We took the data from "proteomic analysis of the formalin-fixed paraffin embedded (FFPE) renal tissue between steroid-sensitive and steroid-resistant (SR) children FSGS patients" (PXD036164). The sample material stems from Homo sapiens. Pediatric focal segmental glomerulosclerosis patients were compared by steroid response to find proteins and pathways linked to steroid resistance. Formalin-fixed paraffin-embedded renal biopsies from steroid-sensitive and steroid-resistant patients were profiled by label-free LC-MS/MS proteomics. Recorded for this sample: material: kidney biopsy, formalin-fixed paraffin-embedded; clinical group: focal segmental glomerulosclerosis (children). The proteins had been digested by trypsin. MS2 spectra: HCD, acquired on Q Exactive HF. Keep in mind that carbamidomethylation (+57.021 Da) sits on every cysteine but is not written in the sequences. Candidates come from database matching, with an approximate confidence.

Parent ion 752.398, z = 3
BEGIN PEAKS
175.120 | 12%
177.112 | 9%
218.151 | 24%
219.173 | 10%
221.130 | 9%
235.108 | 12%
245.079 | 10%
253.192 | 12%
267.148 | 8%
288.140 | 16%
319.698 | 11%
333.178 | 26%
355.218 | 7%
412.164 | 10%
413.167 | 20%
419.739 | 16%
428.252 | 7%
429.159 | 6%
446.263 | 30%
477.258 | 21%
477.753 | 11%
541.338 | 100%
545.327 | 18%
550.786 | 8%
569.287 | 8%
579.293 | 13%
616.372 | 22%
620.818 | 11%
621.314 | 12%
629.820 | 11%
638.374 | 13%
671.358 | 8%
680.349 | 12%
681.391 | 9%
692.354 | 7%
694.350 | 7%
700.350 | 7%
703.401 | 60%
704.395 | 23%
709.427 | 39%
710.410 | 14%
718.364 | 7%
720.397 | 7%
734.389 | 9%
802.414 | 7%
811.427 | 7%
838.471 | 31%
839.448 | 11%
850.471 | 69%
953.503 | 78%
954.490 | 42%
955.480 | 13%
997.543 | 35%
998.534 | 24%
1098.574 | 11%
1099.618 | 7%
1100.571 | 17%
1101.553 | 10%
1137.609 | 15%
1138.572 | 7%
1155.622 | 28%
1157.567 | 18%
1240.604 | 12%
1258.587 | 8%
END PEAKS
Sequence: IK[+28.0313]VGDPAEDFGTFFSAVIDAK (confidence 0.85)
PTMs: dimethylation on K2
Formula: C105H159N23O32
Explained intensity: 71%
Bonds covered: 15 of 20
From protein: Delta-1-pyrroline-5-carboxylate dehydrogenase, mitochondrial (ALDH4A1, P30038)
Organism: Homo sapiens
Neutral mass: 2254.172 Da
Labelled peaks: y2 = 218.151, FS internal = 235.108, ED internal = 245.079, b2-NH3 = 253.192, b6++ = 319.698, y3 = 333.178, b7++ = 355.218, DPAE internal = 413.167, b8++ = 419.739, y4-H2O = 428.252, y4 = 446.263, b9++ = 477.258, b5 = 541.338, y5 = 545.327, b10++ = 550.786, b11++ = 579.293, y6 = 616.372, b12-H2O++ = 620.818, b12-NH3++ = 621.314, b12++ = 629.820, b13-H2O++ = 694.350, y13-H2O++ = 700.350, y7 = 703.401, b7 = 709.427, b8 = 838.471, y8 = 850.471, b9 = 953.503, y9 = 997.543, y10 = 1098.574, b10 = 1100.571, y11-H2O = 1137.609, y11-NH3 = 1138.572, y11 = 1155.622, b11 = 1157.567, b12-H2O = 1240.604